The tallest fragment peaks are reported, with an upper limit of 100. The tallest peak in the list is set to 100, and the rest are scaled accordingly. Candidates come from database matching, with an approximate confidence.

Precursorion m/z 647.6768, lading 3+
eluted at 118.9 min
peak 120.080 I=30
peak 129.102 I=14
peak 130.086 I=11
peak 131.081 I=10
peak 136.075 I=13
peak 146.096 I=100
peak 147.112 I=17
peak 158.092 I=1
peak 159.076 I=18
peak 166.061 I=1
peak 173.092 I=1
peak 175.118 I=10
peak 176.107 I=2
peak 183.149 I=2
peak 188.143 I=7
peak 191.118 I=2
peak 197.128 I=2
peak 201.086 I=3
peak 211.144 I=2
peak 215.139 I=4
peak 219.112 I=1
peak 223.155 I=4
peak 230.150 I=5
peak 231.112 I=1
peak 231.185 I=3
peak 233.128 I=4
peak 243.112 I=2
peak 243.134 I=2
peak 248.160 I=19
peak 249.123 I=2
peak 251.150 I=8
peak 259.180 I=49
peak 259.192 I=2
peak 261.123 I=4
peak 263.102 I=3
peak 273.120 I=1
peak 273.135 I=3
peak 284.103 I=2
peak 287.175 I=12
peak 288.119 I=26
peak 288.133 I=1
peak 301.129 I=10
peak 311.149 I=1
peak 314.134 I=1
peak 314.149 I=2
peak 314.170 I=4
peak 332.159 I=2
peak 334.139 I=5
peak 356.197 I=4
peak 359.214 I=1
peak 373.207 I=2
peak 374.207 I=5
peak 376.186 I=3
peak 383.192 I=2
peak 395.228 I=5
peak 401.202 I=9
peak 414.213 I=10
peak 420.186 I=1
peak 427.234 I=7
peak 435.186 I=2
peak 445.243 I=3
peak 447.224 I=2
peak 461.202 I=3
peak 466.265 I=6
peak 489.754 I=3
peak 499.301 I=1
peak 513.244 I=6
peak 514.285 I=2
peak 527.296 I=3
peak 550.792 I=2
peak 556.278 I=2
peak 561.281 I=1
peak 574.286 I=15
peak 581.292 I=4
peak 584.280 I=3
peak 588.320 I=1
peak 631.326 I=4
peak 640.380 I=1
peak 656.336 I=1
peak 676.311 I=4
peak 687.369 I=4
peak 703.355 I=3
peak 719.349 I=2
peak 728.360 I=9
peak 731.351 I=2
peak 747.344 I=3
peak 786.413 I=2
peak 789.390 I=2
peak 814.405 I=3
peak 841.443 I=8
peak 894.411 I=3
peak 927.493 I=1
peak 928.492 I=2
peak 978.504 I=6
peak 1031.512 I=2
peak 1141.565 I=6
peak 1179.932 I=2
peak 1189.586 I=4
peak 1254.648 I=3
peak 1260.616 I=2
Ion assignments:
m/z 147.112: y(1)
m/z 248.160: y(2)
m/z 395.228: y(3)
m/z 466.265: y(4)
m/z 581.292: y(5)
m/z 728.360: y(6)
m/z 841.443: y(7)
m/z 978.504: y(8)
m/z 489.754: y(8) 2+
m/z 1141.565: y(9)
m/z 1254.648: y(10)
m/z 287.175: b(2)
m/z 374.207: b(3)
m/z 445.243: b(4)
m/z 574.286: b(5)
m/z 687.369: b(6)
m/z 550.792: b(9) 2+
m/z 129.102: y(1)-H2O
m/z 130.086: y(1)-NH3
m/z 230.150: y(2)-H2O
m/z 356.197: b(3)-H2O
m/z 427.234: b(4)-H2O
m/z 556.278: b(5)-H2O
m/z 259.180: a(2)
m/z 288.119: int(SAE)
m/z 314.170: int(AEI)
m/z 334.139: int(FDA)
m/z 376.186: int(LFD)
m/z 401.202: int(SAEI)
m/z 414.213: int(IYH)
m/z 435.186: int(FSAE)
m/z 447.224: int(LFDA)
m/z 513.244: int(HLFD)
m/z 527.296: int(IIYH)
m/z 561.281: int(YHLF)
m/z 120.080: imm. F
m/z 136.075: imm. Y
Match: (+26.02)-IFSAEIIYHLFDAFTK (confidence 90%)
PTMs: an acetaldehyde adduct on the N-terminus; Calculated monoisotopic mass: 1940.0084 Da; Backbone bonds with an ion: 14 of 15; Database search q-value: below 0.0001; Species: Homo sapiens; Observed mass: 1940.009 Da

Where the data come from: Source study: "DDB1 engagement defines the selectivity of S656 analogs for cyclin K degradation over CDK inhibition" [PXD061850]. The biological material was derived from Homo sapiens. The proteins had been digested by trypsin. Instrument used: Q Exactive HF. Fragmentation used: HCD.